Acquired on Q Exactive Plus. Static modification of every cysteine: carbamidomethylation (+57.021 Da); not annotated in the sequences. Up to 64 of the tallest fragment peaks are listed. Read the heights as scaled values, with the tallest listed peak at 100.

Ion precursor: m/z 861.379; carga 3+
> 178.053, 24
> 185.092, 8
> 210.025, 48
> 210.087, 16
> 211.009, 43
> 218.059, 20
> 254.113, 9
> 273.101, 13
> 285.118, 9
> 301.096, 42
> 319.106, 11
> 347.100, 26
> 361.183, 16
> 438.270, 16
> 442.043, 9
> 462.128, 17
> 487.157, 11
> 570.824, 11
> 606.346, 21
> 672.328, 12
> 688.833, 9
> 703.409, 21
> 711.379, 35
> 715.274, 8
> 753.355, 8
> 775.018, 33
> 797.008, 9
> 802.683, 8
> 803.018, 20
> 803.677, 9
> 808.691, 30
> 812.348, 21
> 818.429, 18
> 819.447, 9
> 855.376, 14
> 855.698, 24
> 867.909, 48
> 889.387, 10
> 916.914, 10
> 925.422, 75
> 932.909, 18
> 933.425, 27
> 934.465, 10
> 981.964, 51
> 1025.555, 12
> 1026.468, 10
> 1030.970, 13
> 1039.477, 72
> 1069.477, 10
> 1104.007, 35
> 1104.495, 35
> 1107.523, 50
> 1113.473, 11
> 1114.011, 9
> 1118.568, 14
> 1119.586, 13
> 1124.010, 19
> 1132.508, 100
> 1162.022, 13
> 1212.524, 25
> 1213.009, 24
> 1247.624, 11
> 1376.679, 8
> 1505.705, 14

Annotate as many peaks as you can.
361.183  y3+
703.409  y6+
818.429  y7+
1118.568  y10+
1247.624  y11+
688.833  y12++
1505.705  y13+
753.355  y13++
867.909  y15++
925.422  y16++
981.964  y17++
1039.477  y18++
1104.007  y19++
1132.508  y20++
1212.524  y21++
808.691  y21+++
319.106  b3+
916.914  y16-NH3++
1030.970  y18-NH3++
301.096  b3-H2O+
487.157  b5-H2O+
715.274  b7-H2O+
855.376  p-H2O+++
855.698  p-NH3+++
218.059  internal CG
347.100  internal CGE
462.128  internal CGED
1104.495  y19++ M+1
1119.586  y10+ M+1
1213.009  y21++ M+1

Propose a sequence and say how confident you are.
GTCGEDLDTQEEEGKDDLTKGER
P(correct): 0.99